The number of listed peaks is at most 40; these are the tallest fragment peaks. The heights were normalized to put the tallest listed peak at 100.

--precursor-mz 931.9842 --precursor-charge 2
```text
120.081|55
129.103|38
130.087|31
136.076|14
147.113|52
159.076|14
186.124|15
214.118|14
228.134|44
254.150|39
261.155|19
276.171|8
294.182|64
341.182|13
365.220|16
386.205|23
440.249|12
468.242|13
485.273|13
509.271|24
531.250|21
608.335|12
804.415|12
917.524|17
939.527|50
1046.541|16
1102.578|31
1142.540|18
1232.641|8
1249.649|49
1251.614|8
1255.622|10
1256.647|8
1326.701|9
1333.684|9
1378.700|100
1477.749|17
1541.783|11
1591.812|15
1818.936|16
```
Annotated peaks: nothing assigned
Candidates, best first: not identified
Precursor neutral mass: 1861.954 Da

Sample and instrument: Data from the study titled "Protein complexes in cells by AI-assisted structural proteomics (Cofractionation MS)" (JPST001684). This one is from Bacillus subtilis subsp. subtilis str. 168. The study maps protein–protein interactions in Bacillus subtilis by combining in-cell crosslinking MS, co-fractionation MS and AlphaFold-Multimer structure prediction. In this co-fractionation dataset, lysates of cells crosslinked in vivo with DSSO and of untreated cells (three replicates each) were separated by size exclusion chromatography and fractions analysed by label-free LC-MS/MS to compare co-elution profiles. Recorded for this sample: strain: 168. The proteins had been digested by trypsin. The spectra were recorded on Q Exactive.